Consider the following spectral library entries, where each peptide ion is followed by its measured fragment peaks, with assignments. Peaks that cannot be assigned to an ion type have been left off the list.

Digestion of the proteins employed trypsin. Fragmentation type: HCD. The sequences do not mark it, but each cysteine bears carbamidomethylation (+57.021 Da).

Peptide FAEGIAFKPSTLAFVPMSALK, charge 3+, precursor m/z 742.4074
{191.118, 33} a2
{201.087, 4} int AE
{219.113, 36} b2
{242.150, 7} int GIA
{258.108, 5} int AEG
{276.170, 9} int FK
{323.683, 9} y6^2
{348.155, 9} b3
{371.192, 5} int AEGI
{387.169, 8} b4-H2O
{389.218, 4} int GIAF
{405.177, 11} b4
{418.266, 9} y4
{470.261, 5} int PSTLA
{472.257, 5} b9-H2O^2
{490.266, 14} a5
{500.252, 9} b5-H2O
{518.261, 10} b5
{549.305, 4} y5
{561.303, 4} a6
{589.297, 6} b6
{617.330, 5} int PSTLAF
{646.359, 100} y6
{681.378, 4} y13^2
{736.366, 4} b7
{745.426, 42} y7
{854.478, 7} y16^2
{854.980, 10} y16^2 isotope
{892.495, 35} y8
{939.530, 8} y18^2
{940.032, 11} y18^2 isotope
{963.531, 36} y9
{1004.052, 9} y19^2
{1004.553, 14} y19^2 isotope
{1039.571, 5} y20^2
{1076.616, 6} y10
{1149.594, 7} b11
{1262.675, 4} b12
{1264.689, 4} y12
{1333.713, 10} b13
{1361.747, 45} y13
Match confidence: 99%

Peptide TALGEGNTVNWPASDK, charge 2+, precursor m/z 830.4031
{145.097, 16} a2
{147.113, 4} y1
{171.113, 4} int LG
{173.092, 32} b2
{187.071, 4} int GE
{244.092, 2} int GEG
{262.139, 5} y2
{268.165, 3} b3-H2O
{286.176, 7} b3
{300.155, 6} int LGE
{325.187, 2} b4-H2O
{343.197, 5} b4
{349.172, 14} y3
{371.156, 7} int PASD
{420.209, 7} y4
{444.245, 3} a5
{454.230, 3} b5-H2O
{472.240, 3} b5
{499.251, 8} y5-H2O
{511.250, 3} b6-H2O
{517.261, 100} y5
{679.308, 2} y13-NH3^2
{685.330, 2} y6-H2O
{703.340, 27} y6
{726.341, 3} b8-H2O
{735.354, 2} y14-H2O^2
{735.853, 4} y14-NH3^2
{744.357, 6} b8
{800.356, 3} y7-NH3
{817.383, 34} y7
{821.396, 2} precursor-H2O^2
{821.895, 3} precursor-NH3^2
{825.409, 3} b9-H2O
{916.451, 18} y8
{957.463, 2} b10
{1017.499, 16} y9
{1114.518, 2} y10-NH3
{1125.530, 2} b11-H2O
{1126.519, 3} b11-NH3
{1131.541, 11} y10
{1143.539, 4} b11
{1170.552, 2} y11-H2O
{1171.539, 7} y11-NH3
{1188.562, 33} y11
{1300.588, 2} y12-NH3
{1317.604, 9} y12
{1356.612, 3} y13-H2O
{1357.602, 6} y13-NH3
{1374.624, 30} y13
{1487.709, 6} y14
Match confidence: 99%

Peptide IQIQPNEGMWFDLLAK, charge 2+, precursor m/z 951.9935
{159.092, 4} imm W
{201.123, 3} y2-NH3
{212.103, 8} int PN
{214.155, 6} a2
{218.150, 5} y2
{225.123, 13} b2-NH3
{242.150, 86} b2
{341.145, 4} int PNE
{355.234, 21} b3
{370.208, 8} int QIQ
{444.318, 6} y4
{483.293, 5} b4
{529.209, 3} int PNEGM
{559.345, 4} y5
{605.301, 3} y10^2
{706.412, 10} y6
{710.850, 12} y12^2
{765.875, 7} y13-H2O^2
{892.492, 10} y7
{1080.553, 13} y9
{1209.595, 28} y10
{1323.635, 7} y11
{1403.668, 4} y12-NH3
{1420.690, 100} y12
{1530.739, 4} y13-H2O
{1531.726, 15} y13-NH3
{1548.748, 5} y13
{1661.832, 11} y14
Match confidence: 99%